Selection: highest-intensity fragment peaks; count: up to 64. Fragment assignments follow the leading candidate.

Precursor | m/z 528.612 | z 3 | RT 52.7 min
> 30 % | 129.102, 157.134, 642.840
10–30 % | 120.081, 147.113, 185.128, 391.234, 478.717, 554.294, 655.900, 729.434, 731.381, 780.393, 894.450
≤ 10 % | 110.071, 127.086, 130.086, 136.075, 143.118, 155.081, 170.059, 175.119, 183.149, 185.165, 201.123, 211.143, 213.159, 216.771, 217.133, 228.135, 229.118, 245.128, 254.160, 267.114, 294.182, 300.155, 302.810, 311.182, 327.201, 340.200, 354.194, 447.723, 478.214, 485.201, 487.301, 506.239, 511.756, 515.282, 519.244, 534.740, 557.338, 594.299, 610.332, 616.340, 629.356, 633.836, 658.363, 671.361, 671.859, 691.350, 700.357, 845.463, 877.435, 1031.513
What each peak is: 147.113: y1 | 294.182: y2 | 391.234: y3 | 554.294: y4 | 780.393: y6 | 877.435: y7 | 1031.513: y9 | 642.840: y11^2+ | 700.357: y12^2+ | 185.128: b2 | 300.155: b3 | 610.332: b6 | 354.194: b7^2+ | 129.102: y1-H2O | 130.086: y1-NH3 | 633.836: y11-H2O^2+ | 691.350: y12-H2O^2+ | 157.134: a2 | 127.086: internal GP-CO | 155.081: internal GP | 201.123: internal LD-CO | 217.133: internal PF-CO | 229.118: internal LD | 245.128: internal PF | 254.160: internal PR | 311.182: internal PRG | 120.081: immonium F | 136.075: immonium Y
ID: ALDPRGPPPEYPFK
P(correct): 99%
Mods: none | Elemental formula: C75H110N18O20 | Monoisotopic mass: 1582.8144 Da | Matched intensity: 62% | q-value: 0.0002 | Protein: Angiomotin-like protein 1 (Amotl1, Q9D4H4) | Organism: Mus musculus | Observed mass: 1582.814 Da | Order taken from the database: A1-L2, P4-R5, P9-E10

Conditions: This sample is of Mus musculus origin. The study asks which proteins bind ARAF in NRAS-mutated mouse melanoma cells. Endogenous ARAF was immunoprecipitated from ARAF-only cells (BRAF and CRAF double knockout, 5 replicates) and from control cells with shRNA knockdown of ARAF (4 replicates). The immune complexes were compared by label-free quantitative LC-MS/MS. Sample conditions: strain: NRAS-mutated mouse melanoma cells; material: cultured melanoma cells; medium: HAM F-12 with 10% fetal bovine serum; extract: anti-ARAF immunoprecipitation, on-bead tryptic digest. The proteins were cleaved with trypsin. Which instrument and fragmentation? Q Exactive HF-X and HCD.